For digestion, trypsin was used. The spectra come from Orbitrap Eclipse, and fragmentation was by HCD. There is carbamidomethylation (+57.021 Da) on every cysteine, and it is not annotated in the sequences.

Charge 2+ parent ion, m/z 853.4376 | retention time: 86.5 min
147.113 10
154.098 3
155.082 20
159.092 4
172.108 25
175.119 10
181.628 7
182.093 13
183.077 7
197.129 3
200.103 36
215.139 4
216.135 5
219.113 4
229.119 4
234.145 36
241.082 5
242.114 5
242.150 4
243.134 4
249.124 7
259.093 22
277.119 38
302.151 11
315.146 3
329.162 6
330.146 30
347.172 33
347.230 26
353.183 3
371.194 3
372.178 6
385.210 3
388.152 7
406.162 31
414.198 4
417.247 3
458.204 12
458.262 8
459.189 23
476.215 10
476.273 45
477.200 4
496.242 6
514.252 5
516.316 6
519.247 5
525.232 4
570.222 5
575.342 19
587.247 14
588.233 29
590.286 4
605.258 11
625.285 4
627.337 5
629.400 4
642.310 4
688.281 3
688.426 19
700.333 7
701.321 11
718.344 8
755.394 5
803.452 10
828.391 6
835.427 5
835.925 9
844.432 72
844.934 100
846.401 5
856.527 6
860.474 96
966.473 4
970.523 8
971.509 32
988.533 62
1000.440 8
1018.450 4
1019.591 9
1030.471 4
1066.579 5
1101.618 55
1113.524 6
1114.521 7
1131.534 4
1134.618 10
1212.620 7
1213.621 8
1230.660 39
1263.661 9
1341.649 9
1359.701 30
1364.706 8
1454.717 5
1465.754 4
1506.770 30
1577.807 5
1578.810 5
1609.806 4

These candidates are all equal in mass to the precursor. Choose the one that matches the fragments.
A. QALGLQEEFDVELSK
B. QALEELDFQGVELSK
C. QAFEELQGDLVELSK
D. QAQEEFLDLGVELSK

The answer is C. A count of matched b and y ions gives 10 for A, 9 for B, 22 for C and 11 for D.

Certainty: secure, 99%
Matched peaks:
ion	m/z
y1	147.113
a2	172.108
b2-H2O	182.093
b2-NH3	183.077
b2	200.103
internal-EL-CO	215.139
y2-H2O	216.135
internal-AF	219.113
internal-DL	229.119
y2	234.145
internal-EE-H2O	241.082
internal-LQ	242.150
internal-EL	243.134
internal-FE-CO	249.124
internal-EE	259.093
internal-FE	277.119
b3-H2O	329.162
b3-NH3	330.146
b3	347.172
y3	347.230
internal-ELQ-H2O	353.183
internal-ELQ	371.194
internal-EEL	372.178
internal-GDLV	385.210
internal-FEE-H2O	388.152
internal-FEE	406.162
internal-LQGD	414.198
b4-H2O	458.204
y4-H2O	458.262
b4-NH3	459.189
b4	476.215
y4	476.273
internal-AFEE	477.200
internal-FEEL	519.247
y5	575.342
b5-H2O	587.247
b5-NH3	588.233
b5	605.258
y6	688.426
b6-H2O	700.333
b6-NH3	701.321
b6	718.344
y7	803.452
b7-H2O	828.391
p-H2O++	844.432
p-H2O++ isotope	844.934
b7	846.401
y8	860.474
y9-H2O	970.523
y9-NH3	971.509
y9	988.533
b9-H2O	1000.440
b9	1018.450
y10	1101.618
b10-H2O	1113.524
b10-H2O isotope	1114.521
b10	1131.534
y11	1230.660
y12	1359.701
b13-H2O	1454.717
y13	1506.770
y14	1577.807
y14 isotope	1578.810